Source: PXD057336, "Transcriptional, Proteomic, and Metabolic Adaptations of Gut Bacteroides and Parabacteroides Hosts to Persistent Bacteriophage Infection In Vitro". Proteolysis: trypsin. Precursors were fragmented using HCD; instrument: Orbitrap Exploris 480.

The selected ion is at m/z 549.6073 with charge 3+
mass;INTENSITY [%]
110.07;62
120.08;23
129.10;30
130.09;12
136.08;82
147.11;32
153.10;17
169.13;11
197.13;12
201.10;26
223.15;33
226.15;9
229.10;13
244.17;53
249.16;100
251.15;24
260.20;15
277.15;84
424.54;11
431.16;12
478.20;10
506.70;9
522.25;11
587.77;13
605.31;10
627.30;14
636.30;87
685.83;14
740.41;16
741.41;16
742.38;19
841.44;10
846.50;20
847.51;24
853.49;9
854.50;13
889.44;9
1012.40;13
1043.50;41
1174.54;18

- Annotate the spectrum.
  110.07 imm H
129.10 y1-18
130.09 y1-17
136.08 imm Y
147.11 y1
169.13 internal-VP-28
197.13 internal-VP
201.10 internal-PM-28
229.10 internal-PM
249.16 a2
260.20 y2
277.15 b2
424.54 y11^3
431.16 internal-PMSD
522.25 y9^2
587.77 y10^2
605.31 y5
627.30 y11-18^2
636.30 y11^2
685.83 y12^2
742.38 y6
841.44 y7
1043.50 y9
1174.54 y10

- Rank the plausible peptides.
  YLVPMSDVHTDEIK, secure, 99%